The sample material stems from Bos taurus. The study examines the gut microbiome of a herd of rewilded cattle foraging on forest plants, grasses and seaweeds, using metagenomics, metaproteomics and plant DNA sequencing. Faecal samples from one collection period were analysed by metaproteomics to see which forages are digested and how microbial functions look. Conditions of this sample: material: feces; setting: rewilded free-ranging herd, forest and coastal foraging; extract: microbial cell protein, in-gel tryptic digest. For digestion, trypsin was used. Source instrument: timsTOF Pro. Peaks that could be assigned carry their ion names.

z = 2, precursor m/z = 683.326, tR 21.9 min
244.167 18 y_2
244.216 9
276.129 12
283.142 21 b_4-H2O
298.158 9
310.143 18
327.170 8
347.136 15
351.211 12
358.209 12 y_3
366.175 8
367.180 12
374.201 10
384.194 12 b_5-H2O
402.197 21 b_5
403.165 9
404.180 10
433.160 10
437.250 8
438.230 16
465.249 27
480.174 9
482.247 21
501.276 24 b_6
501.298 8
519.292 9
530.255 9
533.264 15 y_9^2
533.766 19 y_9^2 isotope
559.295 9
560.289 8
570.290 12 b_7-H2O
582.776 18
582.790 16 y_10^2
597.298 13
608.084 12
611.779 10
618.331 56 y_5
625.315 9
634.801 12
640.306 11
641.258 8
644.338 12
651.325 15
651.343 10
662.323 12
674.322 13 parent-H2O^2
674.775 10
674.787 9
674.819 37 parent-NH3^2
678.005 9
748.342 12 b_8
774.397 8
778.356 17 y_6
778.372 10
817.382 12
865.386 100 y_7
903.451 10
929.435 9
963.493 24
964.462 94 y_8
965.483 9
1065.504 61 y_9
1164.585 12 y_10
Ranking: {"GGSVTVSC[+57.0215]PYNPK": "confident"}
Calculated mass: 1364.6395 Da; Intensity explained: 52%; Cleavages seen: 8 of 12; Protein match: Polymeric immunoglobulin receptor (PIGR, P81265)